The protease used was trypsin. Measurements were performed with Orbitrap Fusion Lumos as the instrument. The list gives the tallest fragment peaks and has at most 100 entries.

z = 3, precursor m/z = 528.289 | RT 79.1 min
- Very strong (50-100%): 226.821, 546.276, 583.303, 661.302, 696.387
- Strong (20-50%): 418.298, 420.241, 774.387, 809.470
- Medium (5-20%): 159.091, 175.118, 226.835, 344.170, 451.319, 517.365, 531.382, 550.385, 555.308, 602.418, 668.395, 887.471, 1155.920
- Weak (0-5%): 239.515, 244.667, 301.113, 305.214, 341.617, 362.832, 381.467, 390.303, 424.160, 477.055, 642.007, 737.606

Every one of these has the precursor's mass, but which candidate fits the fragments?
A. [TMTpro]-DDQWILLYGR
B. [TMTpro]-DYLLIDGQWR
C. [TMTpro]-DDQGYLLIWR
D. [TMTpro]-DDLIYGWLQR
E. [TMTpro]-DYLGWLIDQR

B, namely [TMTpro]-DYLLIDGQWR.

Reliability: 99%
Interpreted peaks: [(159.091, "imm(W)"), (175.118, "y1"), (301.113, "DGQ internal"), (305.214, "intact tag"), (344.170, "y2-17"), (420.241, "b1"), (546.276, "y4"), (555.308, "a2"), (583.303, "b2"), (661.302, "y5"), (668.395, "a3"), (696.387, "b3"), (774.387, "y6"), (809.470, "b4"), (887.471, "y7")]